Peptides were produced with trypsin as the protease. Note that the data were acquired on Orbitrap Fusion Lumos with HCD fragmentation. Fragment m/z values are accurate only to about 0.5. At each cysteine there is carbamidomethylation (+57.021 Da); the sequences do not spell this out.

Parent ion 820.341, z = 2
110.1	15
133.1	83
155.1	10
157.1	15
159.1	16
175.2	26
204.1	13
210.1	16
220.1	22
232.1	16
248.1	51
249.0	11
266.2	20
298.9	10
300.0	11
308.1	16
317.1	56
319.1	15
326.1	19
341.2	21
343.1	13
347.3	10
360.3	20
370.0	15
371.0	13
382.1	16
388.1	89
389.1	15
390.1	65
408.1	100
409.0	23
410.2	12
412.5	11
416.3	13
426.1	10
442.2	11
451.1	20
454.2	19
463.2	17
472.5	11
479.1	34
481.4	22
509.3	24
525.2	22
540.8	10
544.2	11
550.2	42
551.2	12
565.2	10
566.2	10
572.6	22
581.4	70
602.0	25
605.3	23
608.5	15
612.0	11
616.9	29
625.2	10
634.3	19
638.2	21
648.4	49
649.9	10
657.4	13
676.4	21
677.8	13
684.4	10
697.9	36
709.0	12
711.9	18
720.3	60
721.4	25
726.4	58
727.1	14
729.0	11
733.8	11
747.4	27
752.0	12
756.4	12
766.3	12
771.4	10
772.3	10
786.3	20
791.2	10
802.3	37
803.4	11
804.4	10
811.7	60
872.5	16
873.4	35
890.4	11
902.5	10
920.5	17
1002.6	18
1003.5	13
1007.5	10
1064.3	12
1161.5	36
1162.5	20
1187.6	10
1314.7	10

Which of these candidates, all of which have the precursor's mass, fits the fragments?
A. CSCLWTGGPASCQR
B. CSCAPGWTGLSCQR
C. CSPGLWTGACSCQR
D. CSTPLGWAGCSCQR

B fits best. b and y ions with a match: 8 for A, 13 for B, 6 for C and 7 for D.

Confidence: near certain, 99%
Peak labels: 133.1 a1 | 157.1 y1-H2O | 159.1 imm. W | 175.2 y1 | 220.1 a2 | 248.1 b2 | 390.1 b3-H2O | 408.1 b3 | 409.0 b3 13C | 451.1 a4 | 463.2 y3 | 479.1 b4 | 550.2 y4 | 551.2 y4 13C | 581.4 y10²⁺ | 616.9 y11²⁺ | 720.3 y6 | 721.4 y6 13C | 811.7 parent-H2O²⁺ | 1007.5 y8 | 1064.3 y9 | 1161.5 y10 | 1162.5 y10 13C